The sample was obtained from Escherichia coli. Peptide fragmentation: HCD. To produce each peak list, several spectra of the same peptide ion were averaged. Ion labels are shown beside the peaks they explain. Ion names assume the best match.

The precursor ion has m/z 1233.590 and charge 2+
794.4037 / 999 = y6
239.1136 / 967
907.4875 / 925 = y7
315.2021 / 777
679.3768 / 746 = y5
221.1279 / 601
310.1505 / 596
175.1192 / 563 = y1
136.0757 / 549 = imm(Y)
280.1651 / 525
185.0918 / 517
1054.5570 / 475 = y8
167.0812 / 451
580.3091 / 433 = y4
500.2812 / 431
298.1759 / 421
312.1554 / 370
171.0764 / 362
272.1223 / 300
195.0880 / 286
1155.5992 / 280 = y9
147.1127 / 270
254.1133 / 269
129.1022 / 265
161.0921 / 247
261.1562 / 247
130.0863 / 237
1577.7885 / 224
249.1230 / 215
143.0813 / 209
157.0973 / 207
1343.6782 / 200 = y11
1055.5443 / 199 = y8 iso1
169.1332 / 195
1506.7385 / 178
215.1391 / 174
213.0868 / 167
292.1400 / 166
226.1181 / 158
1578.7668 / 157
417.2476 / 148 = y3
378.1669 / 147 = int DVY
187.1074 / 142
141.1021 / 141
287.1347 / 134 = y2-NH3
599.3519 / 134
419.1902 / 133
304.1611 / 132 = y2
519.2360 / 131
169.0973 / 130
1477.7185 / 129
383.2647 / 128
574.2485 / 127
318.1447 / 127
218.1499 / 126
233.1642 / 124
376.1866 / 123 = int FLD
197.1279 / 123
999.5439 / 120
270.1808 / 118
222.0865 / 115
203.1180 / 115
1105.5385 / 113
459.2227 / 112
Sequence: SQNGAAM[+15.9949]SFGRTSTFLDVYIER
How sure: 90%
PTMs: oxidation on M7
Molecular formula: C106H164N30O36S
Explained intensity: 32%
Cleavages seen: 10 of 21
Taxon: Escherichia coli
Stretches of unproven order: S1-R11, T12-S13